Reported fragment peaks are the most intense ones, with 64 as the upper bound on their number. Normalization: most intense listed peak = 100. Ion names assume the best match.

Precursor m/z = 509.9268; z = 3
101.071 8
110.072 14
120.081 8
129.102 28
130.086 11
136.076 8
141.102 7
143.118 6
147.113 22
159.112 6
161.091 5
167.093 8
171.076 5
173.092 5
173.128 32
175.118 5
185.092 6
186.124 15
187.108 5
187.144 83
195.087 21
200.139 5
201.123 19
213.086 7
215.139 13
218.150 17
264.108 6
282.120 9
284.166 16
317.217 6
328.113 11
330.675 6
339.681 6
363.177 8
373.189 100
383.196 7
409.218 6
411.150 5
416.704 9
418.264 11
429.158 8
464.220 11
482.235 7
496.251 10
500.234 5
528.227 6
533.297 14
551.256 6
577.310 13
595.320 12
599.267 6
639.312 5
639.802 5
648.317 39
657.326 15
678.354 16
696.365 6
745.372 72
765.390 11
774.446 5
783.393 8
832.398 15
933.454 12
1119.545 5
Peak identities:
* 373.19 = y7^2+
* 187.14 = a2
* 745.37 = y7
* 648.32 = y6
* 129.10 = y1-H2O
* 147.11 = y1
* 195.09 = int GH
* 201.12 = y2-NH3
* 218.15 = y2
* 678.35 = b7-H2O
* 832.40 = y8
* 657.33 = y13^2+
* 110.07 = H immonium
* 533.30 = y5
* 215.14 = b2
* 577.31 = b6-H2O
* 595.32 = b6
* 933.45 = y9
* 130.09 = y1-NH3
* 328.11 = int PDD
* 765.39 = b8-H2O
* 418.26 = y4
* 496.25 = b5
* 282.12 = int GHS
* 416.70 = y8^2+
* 783.39 = b8
* 167.09 = int GH-CO
* 429.16 = int PDDT
* 213.09 = int PD
* 383.20 = b8-H2O^2+
* 317.22 = y3
* 599.27 = int PDDTVA
* 264.11 = int GHS-H2O
* 528.23 = int PDDTV
* 339.68 = b7-H2O^2+
* 696.37 = b7
* 185.09 = int SP
* 159.11 = y3^2+
* 409.22 = b4
* 1119.55 = y11
* 200.14 = y2-H2O
* 187.11 = int SV
Best match: TIGHSVTSPDDTVAK (99%)
PTMs: none | Monoisotopic mass: 1526.7577 Da | Intensity explained: 79% | Backbone bonds with an ion: 12 of 14 | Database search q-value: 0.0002 | Order not shown by the fragments: T1-I2, G3-H4

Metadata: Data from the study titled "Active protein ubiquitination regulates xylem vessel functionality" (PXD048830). Material from Arabidopsis thaliana was analysed. Sample details: material: seedling; treatment: dexamethasone (DEX); dose: 10 uM; time: 6 h; medium: Murashige and Skoog medium; extract: ubiquitin remnant (K-ε-GG) peptide immunoprecipitation. The proteins had been digested by trypsin. The peptide ions were fragmented by HCD; the mass spectrometer was Q Exactive Plus.